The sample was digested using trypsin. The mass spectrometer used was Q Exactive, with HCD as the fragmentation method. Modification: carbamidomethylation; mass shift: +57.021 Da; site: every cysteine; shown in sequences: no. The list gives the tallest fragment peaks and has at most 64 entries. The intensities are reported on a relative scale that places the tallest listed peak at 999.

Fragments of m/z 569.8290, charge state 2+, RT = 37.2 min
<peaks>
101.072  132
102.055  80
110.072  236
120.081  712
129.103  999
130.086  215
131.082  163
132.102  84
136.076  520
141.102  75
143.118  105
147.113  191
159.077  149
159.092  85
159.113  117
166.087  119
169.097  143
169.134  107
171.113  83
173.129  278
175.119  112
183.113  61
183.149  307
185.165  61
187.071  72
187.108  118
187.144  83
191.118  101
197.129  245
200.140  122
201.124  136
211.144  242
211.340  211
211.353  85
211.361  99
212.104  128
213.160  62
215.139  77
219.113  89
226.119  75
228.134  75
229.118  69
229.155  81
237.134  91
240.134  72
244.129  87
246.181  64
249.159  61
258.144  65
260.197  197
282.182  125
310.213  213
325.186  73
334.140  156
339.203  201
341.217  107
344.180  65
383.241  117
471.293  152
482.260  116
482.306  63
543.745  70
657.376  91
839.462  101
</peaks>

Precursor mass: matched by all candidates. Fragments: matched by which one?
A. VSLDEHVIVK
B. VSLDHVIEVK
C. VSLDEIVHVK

C
How many b and y ions match? 4 for A, 4 for B and 6 for C.

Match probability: 99%
Matched peaks:
147.113	y1
246.181	y2
383.241	y3
482.306	y4
839.462	y7
187.108	b2
129.103	y1-18
130.086	y1-17
229.155	y2-17
169.097	b2-18
282.182	b3-18
159.113	a2
102.055	imm. E
110.072	imm. H